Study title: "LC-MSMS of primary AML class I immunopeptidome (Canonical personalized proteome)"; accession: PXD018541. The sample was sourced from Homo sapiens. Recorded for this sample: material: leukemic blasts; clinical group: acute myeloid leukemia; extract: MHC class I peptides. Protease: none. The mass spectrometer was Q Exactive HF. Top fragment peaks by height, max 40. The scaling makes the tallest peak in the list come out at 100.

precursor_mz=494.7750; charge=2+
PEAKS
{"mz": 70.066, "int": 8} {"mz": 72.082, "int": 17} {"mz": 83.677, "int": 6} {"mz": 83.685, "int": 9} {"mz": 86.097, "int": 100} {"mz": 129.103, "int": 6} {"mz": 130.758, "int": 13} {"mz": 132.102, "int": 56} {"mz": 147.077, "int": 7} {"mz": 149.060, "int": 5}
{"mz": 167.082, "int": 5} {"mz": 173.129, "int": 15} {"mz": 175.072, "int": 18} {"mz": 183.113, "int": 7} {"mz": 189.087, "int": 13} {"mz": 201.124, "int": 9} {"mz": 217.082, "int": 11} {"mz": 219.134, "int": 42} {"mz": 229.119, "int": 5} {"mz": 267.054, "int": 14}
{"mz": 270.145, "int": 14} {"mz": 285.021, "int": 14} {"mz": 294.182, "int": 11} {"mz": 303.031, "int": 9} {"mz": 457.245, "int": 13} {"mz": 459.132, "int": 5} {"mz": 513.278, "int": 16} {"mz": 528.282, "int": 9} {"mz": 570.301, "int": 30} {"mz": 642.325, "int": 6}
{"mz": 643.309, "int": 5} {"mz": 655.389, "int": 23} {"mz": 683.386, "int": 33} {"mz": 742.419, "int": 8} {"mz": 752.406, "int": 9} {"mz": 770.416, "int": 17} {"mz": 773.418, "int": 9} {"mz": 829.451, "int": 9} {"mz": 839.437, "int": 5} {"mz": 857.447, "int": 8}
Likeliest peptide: DRLQGLSSL [0.98]
Share of listed intensity explained: 63%
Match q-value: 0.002
Protein match: Tetratricopeptide repeat protein 39C (TTC39C, Q8N584)
Annotation:
  86.097 imm L/I
  132.102 y1
  147.077 internal SS-CO
  175.072 internal SS
  201.124 y2-H2O
  219.134 y2
  513.278 b4
  570.301 b5
  655.389 a6
  683.386 b6
  742.419 a7
  752.406 b7-H2O
  770.416 b7
  829.451 a8
  839.437 b8-H2O
  857.447 b8